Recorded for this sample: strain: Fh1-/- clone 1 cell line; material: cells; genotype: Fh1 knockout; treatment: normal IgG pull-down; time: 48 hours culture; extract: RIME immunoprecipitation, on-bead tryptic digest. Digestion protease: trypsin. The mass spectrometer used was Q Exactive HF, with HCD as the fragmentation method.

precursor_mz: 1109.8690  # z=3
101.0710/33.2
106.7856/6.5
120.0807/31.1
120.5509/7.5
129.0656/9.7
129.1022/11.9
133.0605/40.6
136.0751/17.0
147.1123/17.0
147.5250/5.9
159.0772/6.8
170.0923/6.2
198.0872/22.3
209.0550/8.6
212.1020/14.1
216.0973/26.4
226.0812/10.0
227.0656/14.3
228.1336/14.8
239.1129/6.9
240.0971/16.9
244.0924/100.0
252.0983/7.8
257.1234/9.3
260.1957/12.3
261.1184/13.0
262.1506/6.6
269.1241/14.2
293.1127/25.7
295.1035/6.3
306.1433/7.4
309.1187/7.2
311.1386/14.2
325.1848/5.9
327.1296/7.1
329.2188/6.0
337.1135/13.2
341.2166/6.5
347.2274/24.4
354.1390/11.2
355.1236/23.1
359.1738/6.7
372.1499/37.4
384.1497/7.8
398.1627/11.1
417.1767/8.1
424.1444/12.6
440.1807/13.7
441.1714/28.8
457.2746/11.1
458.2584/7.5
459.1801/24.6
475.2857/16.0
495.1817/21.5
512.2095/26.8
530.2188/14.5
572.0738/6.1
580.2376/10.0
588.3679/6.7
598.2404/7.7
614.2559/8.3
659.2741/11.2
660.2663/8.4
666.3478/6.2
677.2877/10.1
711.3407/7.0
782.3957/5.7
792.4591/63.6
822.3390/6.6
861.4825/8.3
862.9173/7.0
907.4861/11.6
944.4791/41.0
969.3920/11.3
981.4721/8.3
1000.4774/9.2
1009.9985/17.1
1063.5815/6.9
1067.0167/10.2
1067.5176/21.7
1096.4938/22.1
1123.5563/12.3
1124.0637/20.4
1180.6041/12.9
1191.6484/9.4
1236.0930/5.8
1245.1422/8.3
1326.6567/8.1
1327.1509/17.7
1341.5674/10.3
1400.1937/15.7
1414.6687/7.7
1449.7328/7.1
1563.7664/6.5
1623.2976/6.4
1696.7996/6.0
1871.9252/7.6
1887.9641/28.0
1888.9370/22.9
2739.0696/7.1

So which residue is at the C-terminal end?
K (lysine).

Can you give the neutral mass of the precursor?
3326.585 Da. Working: subtract the proton mass 1.00728 from the m/z, then multiply by 3.

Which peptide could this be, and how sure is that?
#1 DQQSAFYEILNMPNLNEEQRN(+0.98)GFIQSLK, probability 98%

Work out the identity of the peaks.
147.1123: y1
260.1957: y2
347.2274: y3
475.2857: y4
588.3679: y5
792.4591: y7
907.4861: y8
1063.5815: y9
1191.6484: y10
1449.7328: y12
1563.7664: y13
782.3957: y13²⁺
1887.9641: y16
944.4791: y16²⁺
1009.9985: y17²⁺
1067.0167: y18²⁺
1123.5563: y19²⁺
244.0924: b2
372.1499: b3
459.1801: b4
530.2188: b5
677.2877: b6
969.3920: b8
129.1022: y1-H2O
329.2188: y3-H2O
457.2746: y4-H2O
458.2584: y4-NH3
226.0812: b2-H2O
227.0656: b2-NH3
354.1390: b3-H2O
355.1236: b3-NH3
441.1714: b4-H2O
512.2095: b5-H2O
659.2741: b6-H2O
660.2663: b6-NH3
822.3390: b7-H2O
216.0973: a2
159.0772: int. SA
212.1020: int. PN
228.1336: int. LN
257.1234: int. QQ
293.1127: int. YE
306.1433: int. SAF
311.1386: int. FY
325.1848: int. PNL
341.2166: int. ILN
359.1738: int. LNM
440.1807: int. FYE
101.0710: imm. Q
120.0807: imm. F
136.0751: imm. Y
1067.5176: y18²⁺+i
1124.0637: y19²⁺+i

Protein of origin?
Immunoglobulin G-binding protein A (spa, P38507, Staphylococcus aureus), residues 103 to 130.